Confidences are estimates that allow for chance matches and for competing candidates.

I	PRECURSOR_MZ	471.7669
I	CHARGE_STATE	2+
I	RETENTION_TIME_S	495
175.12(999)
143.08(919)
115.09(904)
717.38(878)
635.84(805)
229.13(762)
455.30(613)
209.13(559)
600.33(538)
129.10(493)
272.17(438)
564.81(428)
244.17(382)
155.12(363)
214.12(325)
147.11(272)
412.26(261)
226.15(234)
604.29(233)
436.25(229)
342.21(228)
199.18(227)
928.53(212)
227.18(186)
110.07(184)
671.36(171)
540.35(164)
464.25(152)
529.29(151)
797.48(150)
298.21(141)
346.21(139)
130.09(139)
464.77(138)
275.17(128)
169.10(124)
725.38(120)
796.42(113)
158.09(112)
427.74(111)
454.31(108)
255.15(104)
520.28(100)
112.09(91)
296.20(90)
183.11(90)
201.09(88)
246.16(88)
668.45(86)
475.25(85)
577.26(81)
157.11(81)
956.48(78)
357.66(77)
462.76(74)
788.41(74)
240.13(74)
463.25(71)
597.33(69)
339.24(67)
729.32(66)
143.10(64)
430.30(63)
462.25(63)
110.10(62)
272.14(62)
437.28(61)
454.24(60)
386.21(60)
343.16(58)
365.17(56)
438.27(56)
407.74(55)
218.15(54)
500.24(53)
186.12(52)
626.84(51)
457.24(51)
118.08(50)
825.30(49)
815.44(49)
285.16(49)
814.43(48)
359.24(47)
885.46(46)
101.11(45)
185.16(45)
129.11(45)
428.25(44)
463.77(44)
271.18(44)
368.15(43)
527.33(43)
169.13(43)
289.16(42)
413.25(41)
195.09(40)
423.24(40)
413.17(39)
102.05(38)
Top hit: (+26.02)-AKLEEAGAK (prob. 80%); or something unlisted (prob. 20%)
Ions assigned: 101.11 -> immonium K | 102.05 -> immonium E | 129.10 -> y1-H2O | 130.09 -> y1-NH3 | 147.11 -> y1 | 209.13 -> b2-NH3 | 218.15 -> y2 | 226.15 -> b2 | 275.17 -> y3 | 339.24 -> b3 | 346.21 -> y4 | 423.24 -> y8^2+ | 457.24 -> y5-H2O | 462.76 -> prec-H2O^2+ | 463.25 -> prec-NH3^2+ | 475.25 -> y5 | 597.33 -> b5 | 604.29 -> y6 | 717.38 -> y7 | 725.38 -> b7 | 796.42 -> b8

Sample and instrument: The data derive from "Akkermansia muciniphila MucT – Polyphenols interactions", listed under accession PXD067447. Species sampled: Akkermansia muciniphila ATCC BAA-835. Experimental condition: strain: MucT (ATCC BAA-835); material: cells; medium: basal medium; treatment: vehicle control; time: 21 h. Protein cleavage by trypsin. Mass spectrometer Orbitrap Exploris 480, fragmentation HCD.